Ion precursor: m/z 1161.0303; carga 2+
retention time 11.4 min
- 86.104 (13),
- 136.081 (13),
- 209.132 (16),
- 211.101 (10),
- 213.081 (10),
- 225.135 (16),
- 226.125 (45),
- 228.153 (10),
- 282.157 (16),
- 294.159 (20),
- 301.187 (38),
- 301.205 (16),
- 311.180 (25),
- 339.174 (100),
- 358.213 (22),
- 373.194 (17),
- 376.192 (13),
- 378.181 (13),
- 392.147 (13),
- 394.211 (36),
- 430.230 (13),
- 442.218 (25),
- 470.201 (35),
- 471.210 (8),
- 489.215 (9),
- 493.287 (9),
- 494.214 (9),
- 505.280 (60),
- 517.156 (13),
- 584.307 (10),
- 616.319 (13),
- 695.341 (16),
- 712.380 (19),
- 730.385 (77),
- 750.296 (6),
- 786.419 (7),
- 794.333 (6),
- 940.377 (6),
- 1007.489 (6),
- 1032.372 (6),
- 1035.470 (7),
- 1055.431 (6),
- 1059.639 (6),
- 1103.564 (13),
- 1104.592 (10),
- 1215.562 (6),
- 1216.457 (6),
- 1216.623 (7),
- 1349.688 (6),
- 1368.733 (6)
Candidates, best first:
#1 [-17.0265]-QLGGMLNNYDEPYLPQFGPGK (probable)
Chemical formula: C106H153N25O32S
Precursor mass error: -16.1 ppm
Share of listed intensity explained: 28%
Neutral mass: 2320.046 Da
Fragment ions:
y3	301.187
y4	358.213
b5	470.201
y5	505.280
y6-NH3	616.319
y7	730.385

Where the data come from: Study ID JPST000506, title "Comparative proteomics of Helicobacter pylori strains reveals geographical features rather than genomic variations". Experimental condition: organism: Helicobacter pylori. Digested with trypsin.